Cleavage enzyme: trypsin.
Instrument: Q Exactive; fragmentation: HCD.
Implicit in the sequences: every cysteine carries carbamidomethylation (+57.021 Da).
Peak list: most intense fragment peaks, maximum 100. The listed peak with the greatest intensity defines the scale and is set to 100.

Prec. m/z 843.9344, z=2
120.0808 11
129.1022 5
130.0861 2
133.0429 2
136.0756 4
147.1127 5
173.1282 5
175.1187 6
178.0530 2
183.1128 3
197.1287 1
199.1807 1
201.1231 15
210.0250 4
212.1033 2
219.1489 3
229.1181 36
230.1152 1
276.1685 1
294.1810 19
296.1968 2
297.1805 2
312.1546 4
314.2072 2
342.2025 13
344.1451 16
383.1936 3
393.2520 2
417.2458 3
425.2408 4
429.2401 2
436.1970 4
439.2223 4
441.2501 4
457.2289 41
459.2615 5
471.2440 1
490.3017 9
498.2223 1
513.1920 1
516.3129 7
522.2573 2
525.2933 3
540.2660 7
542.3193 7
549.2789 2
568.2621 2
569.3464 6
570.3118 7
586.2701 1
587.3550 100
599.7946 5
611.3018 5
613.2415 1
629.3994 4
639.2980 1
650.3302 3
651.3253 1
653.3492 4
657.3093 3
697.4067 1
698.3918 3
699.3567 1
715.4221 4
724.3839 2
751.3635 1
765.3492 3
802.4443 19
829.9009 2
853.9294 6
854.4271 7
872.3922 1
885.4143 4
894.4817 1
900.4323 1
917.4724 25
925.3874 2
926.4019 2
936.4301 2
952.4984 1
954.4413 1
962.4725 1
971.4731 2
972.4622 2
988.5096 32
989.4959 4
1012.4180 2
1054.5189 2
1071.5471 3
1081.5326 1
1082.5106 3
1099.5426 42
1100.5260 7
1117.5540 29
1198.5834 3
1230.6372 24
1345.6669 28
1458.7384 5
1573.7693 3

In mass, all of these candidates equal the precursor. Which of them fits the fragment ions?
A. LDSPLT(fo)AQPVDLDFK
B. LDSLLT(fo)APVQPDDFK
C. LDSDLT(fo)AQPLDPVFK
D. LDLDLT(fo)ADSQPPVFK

D; LDLDLT(fo)ADSQPPVFK.

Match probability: 90%
Fragment ions: 120.0808: Imm-F | 129.1022: y1-H2O | 130.0861: y1-NH3 | 147.1127: y1 | 197.1287: int. PV | 201.1231: a2 | 229.1181: b2 | 276.1685: y2-H2O | 294.1810: y2 | 314.2072: a3 | 342.2025: b3 | 344.1451: int. DLD | 393.2520: y3 | 439.2223: b4-H2O | 441.2501: int. PPVF | 457.2289: b4 | 471.2440: int. LDLT(fo) | 490.3017: y4 | 542.3193: a5 | 570.3118: b5 | 587.3550: y5 | 698.3918: y6-NH3 | 699.3567: b6 | 802.4443: y7 | 885.4143: b8 | 917.4724: y8 | 954.4413: b9-H2O | 988.5096: y9 | 1099.5426: y10-H2O | 1117.5540: y10 | 1230.6372: y11 | 1345.6669: y12 | 1458.7384: y13 | 1573.7693: y14